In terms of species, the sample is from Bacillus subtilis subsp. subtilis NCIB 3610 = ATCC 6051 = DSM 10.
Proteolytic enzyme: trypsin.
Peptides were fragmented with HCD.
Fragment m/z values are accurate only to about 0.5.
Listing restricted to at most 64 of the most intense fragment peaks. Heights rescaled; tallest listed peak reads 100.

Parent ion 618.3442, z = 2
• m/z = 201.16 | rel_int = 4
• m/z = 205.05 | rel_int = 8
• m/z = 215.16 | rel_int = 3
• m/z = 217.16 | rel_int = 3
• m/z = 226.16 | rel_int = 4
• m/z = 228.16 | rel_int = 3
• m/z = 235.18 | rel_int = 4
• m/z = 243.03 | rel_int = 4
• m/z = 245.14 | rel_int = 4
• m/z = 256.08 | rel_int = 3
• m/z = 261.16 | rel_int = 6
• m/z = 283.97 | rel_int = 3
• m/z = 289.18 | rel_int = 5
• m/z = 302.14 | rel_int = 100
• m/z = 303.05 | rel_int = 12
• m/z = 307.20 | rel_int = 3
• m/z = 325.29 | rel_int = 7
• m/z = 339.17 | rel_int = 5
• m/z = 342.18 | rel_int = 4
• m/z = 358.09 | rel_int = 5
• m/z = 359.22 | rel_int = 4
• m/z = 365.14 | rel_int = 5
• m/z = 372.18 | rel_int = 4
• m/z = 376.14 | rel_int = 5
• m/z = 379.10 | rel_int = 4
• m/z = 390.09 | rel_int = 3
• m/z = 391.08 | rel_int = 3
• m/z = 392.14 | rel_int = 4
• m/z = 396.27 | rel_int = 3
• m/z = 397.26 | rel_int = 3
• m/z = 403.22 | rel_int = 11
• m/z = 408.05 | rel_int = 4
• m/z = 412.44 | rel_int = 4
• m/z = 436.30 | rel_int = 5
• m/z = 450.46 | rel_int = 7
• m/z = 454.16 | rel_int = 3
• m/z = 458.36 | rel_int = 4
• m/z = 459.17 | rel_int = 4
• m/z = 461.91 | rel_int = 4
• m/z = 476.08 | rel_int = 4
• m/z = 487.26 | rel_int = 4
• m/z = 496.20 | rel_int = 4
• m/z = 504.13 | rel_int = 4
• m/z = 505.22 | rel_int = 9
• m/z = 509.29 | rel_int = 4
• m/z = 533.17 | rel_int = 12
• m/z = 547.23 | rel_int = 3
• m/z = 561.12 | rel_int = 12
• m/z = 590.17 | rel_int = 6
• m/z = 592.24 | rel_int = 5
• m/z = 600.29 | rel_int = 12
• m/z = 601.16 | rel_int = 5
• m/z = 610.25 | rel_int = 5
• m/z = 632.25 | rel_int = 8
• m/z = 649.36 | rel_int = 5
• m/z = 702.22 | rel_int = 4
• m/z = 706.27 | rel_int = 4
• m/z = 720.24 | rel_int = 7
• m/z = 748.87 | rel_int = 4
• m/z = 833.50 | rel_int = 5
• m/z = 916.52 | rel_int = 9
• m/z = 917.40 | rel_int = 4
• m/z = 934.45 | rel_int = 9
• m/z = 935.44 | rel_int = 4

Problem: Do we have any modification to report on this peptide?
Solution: None.

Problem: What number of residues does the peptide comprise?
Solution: 12 residues long.

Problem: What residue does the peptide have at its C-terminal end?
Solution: The residue is tryptophan (W).

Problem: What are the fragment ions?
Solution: y1 +W 205.05; y2 +P 302.14; y3 +T 403.22; b2 +QP 226.16; b7 649.36; b9 +AI 833.50; b10 +T 934.45; b3-H2O 307.20; b4-NH3 365.14; b7-NH3 632.25; b10-H2O 916.52; b10-H2O 13C 917.40; b10 13C 935.44

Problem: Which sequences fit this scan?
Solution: QPVGPVAAITPW
Probability: 99%

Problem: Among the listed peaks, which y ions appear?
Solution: y1, y2 and y3.

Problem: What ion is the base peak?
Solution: For m/z 302.14, the assignment is y2: the last 2 residues (PW), charge 1+.